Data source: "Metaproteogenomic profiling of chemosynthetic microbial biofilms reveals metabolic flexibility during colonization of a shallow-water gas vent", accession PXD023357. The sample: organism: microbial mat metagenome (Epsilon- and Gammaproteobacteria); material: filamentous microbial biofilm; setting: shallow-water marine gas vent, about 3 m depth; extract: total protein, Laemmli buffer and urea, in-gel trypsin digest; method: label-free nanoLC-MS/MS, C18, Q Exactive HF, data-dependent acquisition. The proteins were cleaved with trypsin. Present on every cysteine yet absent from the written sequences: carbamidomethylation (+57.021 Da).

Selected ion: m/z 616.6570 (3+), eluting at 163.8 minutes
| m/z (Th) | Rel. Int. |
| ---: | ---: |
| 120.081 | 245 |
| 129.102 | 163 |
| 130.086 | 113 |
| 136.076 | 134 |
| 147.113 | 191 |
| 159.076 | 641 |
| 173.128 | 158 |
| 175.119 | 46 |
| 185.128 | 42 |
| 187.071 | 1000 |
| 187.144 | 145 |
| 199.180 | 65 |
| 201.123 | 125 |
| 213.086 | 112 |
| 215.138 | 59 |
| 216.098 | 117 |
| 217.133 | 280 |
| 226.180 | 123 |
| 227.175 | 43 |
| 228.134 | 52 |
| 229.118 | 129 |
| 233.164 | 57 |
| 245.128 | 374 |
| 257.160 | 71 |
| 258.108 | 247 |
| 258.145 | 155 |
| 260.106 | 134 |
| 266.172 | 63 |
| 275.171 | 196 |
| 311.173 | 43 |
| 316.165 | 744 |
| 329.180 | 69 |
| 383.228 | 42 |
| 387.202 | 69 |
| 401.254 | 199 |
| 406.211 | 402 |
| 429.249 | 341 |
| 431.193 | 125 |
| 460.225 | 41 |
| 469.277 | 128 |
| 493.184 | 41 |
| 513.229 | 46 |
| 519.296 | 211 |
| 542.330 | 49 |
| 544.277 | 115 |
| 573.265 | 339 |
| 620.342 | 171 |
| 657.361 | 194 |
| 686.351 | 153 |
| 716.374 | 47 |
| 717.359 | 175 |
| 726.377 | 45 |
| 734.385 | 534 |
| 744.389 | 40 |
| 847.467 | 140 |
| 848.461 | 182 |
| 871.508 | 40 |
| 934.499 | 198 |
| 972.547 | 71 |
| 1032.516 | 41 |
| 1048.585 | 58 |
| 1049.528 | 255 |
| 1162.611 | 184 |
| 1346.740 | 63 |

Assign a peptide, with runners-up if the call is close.
DAAPFAILDSINTIMQK (confident)

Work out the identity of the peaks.
- 120.081: immonium F
- 129.102: y1-H2O
- 130.086: y1-NH3
- 147.113: y1
- 159.076: a2
- 173.128: internal SI-CO
- 185.128: internal AI
- 187.071: b2
- 187.144: internal TI-CO
- 199.180: internal IL-CO
- 201.123: internal SI
- 215.138: internal TI
- 216.098: internal NT
- 217.133: internal PF-CO
- 227.175: internal IL
- 228.134: internal IN
- 229.118: internal LD
- 245.128: internal PF
- 257.160: y2-H2O
- 258.108: b3
- 258.145: y2-NH3
- 260.106: internal MQ
- 275.171: y2
- 311.173: internal INT-H2O
- 316.165: internal APF
- 329.180: internal INT
- 387.202: internal AAPF
- 406.211: y3
- 429.249: internal PFAI
- 460.225: internal NTIM
- 519.296: y4
- 542.330: internal PFAIL
- 573.265: b6
- 620.342: y5
- 657.361: internal PFAILD
- 686.351: b7
- 716.374: y6-H2O
- 717.359: y6-NH3
- 734.385: y6
- 847.467: y7
- 934.499: y8
- 1049.528: y9
- 1162.611: y10
- 1346.740: y12